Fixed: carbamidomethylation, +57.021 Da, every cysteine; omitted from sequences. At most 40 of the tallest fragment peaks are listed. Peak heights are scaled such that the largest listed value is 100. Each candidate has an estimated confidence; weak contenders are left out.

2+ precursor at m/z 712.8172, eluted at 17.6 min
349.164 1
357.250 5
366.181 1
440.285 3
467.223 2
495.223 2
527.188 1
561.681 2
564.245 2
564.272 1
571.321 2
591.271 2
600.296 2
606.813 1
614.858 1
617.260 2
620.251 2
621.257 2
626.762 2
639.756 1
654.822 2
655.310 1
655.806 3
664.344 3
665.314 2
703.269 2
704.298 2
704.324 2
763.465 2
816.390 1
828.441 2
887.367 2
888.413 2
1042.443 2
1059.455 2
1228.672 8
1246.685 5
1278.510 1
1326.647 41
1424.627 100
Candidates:
  DHIES(+79.97)PKT(+79.97)PIK, strong
Mods: phosphorylation on S5 and phosphorylation on T8
Calculated mass: 1423.6150 Da
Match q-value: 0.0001
Source protein: Calmodulin-regulated spectrin-associated protein 2 (CAMSAP2, Q08AD1)
Position in protein: 1272-1282
Precursor neutral mass: 1423.620 Da
Stretches of unproven order: H2-I3, S5-K7, P9-I10
What each peak is:
357.250  y3
366.181  b3
440.285  y4-H3PO4
467.223  a4
495.223  b4
564.245  b5-H3PO4
639.756  b10^2
655.310  y10^2
704.298  p-NH3^2
887.367  b7
1042.443  y8-NH3
1059.455  y8
1278.510  b10
1424.627  p

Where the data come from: Sample: Homo sapiens. Recorded for this sample: strain: HEK293T; material: cell lysate; extract: TiO2 phosphopeptide enrichment; genotype: GFP only (control). For digestion, trypsin was used.